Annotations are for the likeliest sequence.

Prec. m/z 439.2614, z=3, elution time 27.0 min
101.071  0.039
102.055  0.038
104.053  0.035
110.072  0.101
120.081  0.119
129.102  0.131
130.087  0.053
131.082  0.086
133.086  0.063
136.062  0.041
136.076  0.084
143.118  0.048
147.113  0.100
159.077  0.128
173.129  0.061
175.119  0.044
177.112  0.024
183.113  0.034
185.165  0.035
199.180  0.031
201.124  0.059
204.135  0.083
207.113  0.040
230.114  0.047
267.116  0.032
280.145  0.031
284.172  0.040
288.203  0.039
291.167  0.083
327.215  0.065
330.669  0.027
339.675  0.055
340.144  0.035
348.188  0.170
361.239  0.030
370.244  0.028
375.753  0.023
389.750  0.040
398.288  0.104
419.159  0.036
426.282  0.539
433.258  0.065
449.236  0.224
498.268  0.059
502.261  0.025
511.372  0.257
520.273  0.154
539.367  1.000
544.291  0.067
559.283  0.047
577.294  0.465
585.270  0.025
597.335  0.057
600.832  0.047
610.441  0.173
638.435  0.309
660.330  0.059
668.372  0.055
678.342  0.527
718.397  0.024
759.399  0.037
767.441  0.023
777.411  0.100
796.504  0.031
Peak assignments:
129.102 y1-18
130.087 y1-17
131.082 int TG-28
147.113 y1
159.077 int TG
173.129 int VT-28
183.113 int VT-18
201.124 int VT
204.135 y2
230.114 int TGA
280.145 y7-18(2+)
291.167 y3
327.215 b3
330.669 y8-18(2+)
339.675 y8(2+)
348.188 y4
361.239 b7-18(2+)
370.244 b7(2+)
389.750 b8-18(2+)
398.288 a4
426.282 b4
433.258 precursor-18(3+)
449.236 y5
502.261 y6-18
511.372 a5
520.273 y6
539.367 b5
559.283 y7-18
577.294 y7
610.441 a6
638.435 b6
660.330 y8-18
678.342 y8
759.399 y9-18
777.411 y9
796.504 b8
Assignment: RGLVIVTGATGSGK - 0.99
Modifications: none; Chemical formula: C56H102N18O18; Error: +0.3 ppm; Share of listed intensity explained: 81%; Bonds covered: 11 of 13; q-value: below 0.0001; Protein: PilT/PilU family type 4a pilus ATPase (pilU, Q0K743); Location: 131-144; Organism: Cupriavidus necator; Precursor neutral mass: 1314.762 Da; Residues the ladder does not order: R1-L3

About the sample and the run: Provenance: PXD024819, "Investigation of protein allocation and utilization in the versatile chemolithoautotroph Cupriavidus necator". In terms of species, the sample is from Cupriavidus necator H16. Digest: trypsin. Which instrument and fragmentation? Q Exactive HF and HCD.